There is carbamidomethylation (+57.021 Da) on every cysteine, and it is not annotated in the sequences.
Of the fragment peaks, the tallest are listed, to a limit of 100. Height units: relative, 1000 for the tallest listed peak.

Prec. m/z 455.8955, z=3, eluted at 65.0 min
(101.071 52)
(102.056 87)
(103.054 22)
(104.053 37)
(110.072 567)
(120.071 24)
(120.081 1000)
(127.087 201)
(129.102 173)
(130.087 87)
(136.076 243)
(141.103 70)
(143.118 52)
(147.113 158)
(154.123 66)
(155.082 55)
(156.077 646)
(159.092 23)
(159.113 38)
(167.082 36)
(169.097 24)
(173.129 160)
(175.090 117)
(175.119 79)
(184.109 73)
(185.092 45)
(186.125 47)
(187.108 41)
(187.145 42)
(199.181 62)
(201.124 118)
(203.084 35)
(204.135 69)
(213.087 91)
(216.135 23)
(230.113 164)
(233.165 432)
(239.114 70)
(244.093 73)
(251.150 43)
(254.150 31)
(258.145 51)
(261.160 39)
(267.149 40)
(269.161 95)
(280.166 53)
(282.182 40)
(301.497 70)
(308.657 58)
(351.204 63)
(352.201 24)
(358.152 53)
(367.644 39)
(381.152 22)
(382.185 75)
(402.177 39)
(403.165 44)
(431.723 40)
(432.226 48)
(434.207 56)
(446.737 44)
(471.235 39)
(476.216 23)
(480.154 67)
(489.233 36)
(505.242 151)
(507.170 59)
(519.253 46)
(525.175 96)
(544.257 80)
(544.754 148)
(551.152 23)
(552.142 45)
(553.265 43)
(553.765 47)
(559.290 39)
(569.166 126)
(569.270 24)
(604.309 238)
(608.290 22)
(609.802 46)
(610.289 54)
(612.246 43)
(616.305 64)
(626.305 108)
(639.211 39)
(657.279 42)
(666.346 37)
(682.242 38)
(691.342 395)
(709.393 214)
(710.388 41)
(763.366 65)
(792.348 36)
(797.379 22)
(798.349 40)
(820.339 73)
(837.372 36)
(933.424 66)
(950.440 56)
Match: FIQDVHGHYLH, probability 99%
Precursor mass error: +1.5 ppm
Share of listed intensity explained: 42%
Bond coverage: 9 of 10
Measured neutral mass: 1364.665 Da
Cleavage: one end was not made by the enzyme
Order taken from the database: G7-H8
Labelled peaks:
y(1): 156.077
y(2): 269.161
y(3): 432.226
y(5): 626.305
y(6): 763.366
y(6)(2+): 382.185
y(7)(2+): 431.723
y(8)(2+): 489.233
y(9)(2+): 553.265
y(10)(2+): 609.802
b(2): 261.160
y(2)-18: 251.150
y(9)-18(2+): 544.257
y(9)-17(2+): 544.754
a(2): 233.165
GHY internal: 358.152
GHYL internal: 471.235
Q immonium: 101.071
H immonium: 110.072
F immonium: 120.081
Y immonium: 136.076
y(9)(2+) iso1: 553.765

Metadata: Conditions of this sample: organism: Gallus gallus; fraction: high-pH fraction 7. Protease for the digest: trypsin. Tandem mass spectra were obtained on Q Exactive by means of HCD fragmentation.